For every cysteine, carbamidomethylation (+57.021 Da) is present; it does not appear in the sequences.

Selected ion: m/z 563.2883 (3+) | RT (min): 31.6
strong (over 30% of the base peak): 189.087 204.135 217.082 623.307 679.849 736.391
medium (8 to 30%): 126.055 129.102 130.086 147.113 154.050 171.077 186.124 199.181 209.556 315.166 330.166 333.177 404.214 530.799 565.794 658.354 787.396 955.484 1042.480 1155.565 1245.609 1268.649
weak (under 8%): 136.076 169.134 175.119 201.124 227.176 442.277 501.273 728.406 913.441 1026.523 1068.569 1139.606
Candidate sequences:
1. SELLDENDRVIAEGK, very high
Modified residues: none
Monoisotopic mass: 1686.8424 Da
Mass error: +0.4 ppm
Intensity explained: 76%
Bond coverage: 9 of 14
Protein: DNA-directed RNA polymerase subunit beta' (rpoC, Q0K607)
Position in protein: 1289-1303
Taxon: Cupriavidus necator
Measured neutral mass: 1686.843 Da
Interpreted peaks: 129.10: y1-H2O, 130.09: y1-NH3, 147.11: y1, 186.12: y2-H2O, 189.09: a2, 199.18: int LL-CO, 204.14: y2, 217.08: b2, 227.18: int LL, 315.17: y3-H2O, 330.17: b3, 333.18: y3, 404.21: y4, 501.27: y9++, 565.79: y10++, 623.31: y11++, 679.85: y12++, 736.39: y13++, 1245.61: y11

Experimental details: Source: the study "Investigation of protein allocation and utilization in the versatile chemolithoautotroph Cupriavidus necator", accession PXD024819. The biological material was derived from Cupriavidus necator H16. Experimental condition: strain: H16 (DSM 428); genome: GCA_000009285.2; material: whole cells; setting: chemostat steady state; medium: minimal medium, ammonium limitation (fructose carbon source); dilution rate: 0.25 per hour. Protein cleavage by trypsin. Fragmentation: HCD; instrument: Q Exactive HF.